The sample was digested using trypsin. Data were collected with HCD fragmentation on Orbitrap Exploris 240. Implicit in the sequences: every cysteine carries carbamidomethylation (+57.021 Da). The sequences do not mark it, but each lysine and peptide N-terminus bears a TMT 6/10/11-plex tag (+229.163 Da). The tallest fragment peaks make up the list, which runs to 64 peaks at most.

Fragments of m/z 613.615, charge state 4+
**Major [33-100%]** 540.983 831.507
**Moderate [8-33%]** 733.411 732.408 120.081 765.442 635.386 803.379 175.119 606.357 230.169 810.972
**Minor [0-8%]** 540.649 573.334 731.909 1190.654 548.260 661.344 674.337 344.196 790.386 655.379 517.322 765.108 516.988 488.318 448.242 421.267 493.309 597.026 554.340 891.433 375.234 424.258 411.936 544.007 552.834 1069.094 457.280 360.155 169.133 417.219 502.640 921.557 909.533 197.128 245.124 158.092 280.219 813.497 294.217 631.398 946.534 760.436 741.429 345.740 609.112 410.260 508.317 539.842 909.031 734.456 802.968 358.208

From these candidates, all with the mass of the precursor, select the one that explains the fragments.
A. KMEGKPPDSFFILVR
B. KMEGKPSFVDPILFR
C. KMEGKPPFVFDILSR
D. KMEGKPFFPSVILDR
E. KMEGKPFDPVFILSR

Best fit: E
Count of matched b and y ions: 7 for A, 8 for B, 10 for C, 9 for D and 20 for E.

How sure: 0.99
Assignments:
175.119: y1+
375.234: y3+
488.318: y4+
635.386: y5+
734.456: y6+
831.507: y7+
946.534: y8+
1190.654: y10+
802.968: y12++
294.217: b1++
424.258: b3++
631.398: b5++
421.267: b5+++
502.640: b7+++
810.972: b8++
540.983: b8+++
573.334: b9+++
909.031: b10++
606.357: b10+++
655.379: b11+++
158.092: y1-NH3+
245.124: y2-NH3+
358.208: y3-NH3+
813.497: y7-H2O+
609.112: precursor-H2O++++
169.133: internal PV-CO
197.128: internal PV
344.196: internal PVF
360.155: internal PFD
457.280: internal PVFI
120.081: Imm-F
230.169: cleaved tag
909.533: b10++ iso1
Another precursor seems to contribute: MSPEEFTEIMNQR, charge 3, m/z 614.30; its peaks: y3+ 417.219, b2+ 448.242, y4+ 548.260, y5+ 661.344, b4+ 674.337, y6+ 790.386, b5+ 803.379, y7+ 891.433